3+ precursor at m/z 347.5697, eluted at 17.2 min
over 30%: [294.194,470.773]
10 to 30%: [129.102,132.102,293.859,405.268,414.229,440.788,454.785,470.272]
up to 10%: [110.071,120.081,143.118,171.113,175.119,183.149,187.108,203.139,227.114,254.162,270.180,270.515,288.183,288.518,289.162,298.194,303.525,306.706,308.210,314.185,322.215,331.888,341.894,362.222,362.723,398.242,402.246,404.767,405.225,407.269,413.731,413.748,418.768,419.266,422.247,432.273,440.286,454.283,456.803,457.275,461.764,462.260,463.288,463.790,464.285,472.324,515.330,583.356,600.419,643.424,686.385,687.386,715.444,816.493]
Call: KVAVKILNR
Match probability: 0.85
Modified residues: none; Precursor mass error: +0.6 ppm; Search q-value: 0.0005; Precursor neutral mass: 1039.687 Da; Residues whose order the peaks leave open: A3-V4
Assignments: 175.119 y1+, 289.162 y2+, 402.246 y3+, 515.330 y4+, 643.424 y5+, 322.215 y5++, 407.269 y7++, 456.803 y8++, 341.894 precursor-NH3+++

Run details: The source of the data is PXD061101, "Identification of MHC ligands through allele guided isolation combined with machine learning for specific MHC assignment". Derived from Homo sapiens. Experimental condition: strain: LP-1; material: cell line MHC class I immunopeptides; extract: 35% acetonitrile C18 elution. Protease: none. Fragmentation by HCD; spectra measured on Q Exactive.